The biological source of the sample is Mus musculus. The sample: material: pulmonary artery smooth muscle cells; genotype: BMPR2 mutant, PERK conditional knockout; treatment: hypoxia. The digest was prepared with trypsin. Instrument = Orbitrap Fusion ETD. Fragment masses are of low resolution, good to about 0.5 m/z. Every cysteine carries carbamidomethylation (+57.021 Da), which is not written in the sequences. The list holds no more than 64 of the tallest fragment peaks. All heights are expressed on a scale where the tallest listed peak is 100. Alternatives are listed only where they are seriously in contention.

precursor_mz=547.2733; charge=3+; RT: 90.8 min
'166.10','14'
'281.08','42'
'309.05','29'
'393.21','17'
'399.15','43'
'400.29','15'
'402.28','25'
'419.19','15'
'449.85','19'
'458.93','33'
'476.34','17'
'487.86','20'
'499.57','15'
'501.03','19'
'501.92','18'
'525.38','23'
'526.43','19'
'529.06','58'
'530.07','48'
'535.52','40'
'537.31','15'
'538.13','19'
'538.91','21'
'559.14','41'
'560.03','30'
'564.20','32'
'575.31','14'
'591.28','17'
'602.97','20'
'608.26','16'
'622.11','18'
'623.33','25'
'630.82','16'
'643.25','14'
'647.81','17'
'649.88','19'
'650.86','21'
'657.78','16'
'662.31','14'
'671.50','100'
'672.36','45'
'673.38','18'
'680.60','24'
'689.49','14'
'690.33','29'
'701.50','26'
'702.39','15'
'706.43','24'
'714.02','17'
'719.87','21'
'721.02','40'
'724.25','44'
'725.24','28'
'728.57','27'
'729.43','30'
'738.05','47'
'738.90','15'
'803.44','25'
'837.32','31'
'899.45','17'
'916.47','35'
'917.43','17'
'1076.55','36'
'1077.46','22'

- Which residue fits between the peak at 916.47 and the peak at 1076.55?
  With a residue mass of 160.03, cysteine (C) with carbamidomethylation matches the gap of 160.08.

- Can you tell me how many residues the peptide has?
  The peptide has 14 residues.

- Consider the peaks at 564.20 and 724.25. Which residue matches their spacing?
  The two peaks differ by 160.05; this matches cysteine (C) with carbamidomethylation, residue mass 160.03.

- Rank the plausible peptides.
  EVIFNSLLCPSVDF
ID confidence: 99%

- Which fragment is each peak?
  - 671.50: b12-H2O(2+)
- 738.05: b13(2+)
- 724.25: y6
- 281.08: y2
- 1076.55: b9
- 916.47: b8
- 458.93: b8(2+)
- 564.20: y5
- 837.32: y7
- 690.33: b6
- 803.44: b7
- 402.28: b7(2+)
- 680.60: b12(2+)
- 1077.46: b9 M+1
- 538.91: b9(2+)
- 449.85: b8-H2O(2+)
- 393.21: b7-H2O(2+)
- 917.43: b8 M+1
- 630.82: b11(2+)
- 166.10: y1
- 575.31: a5
- 662.31: a6

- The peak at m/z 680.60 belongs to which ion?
  m/z 680.60 corresponds to b12(2+), i.e. the first 12 residues (EVIFNSLLCPSV), charge 2+.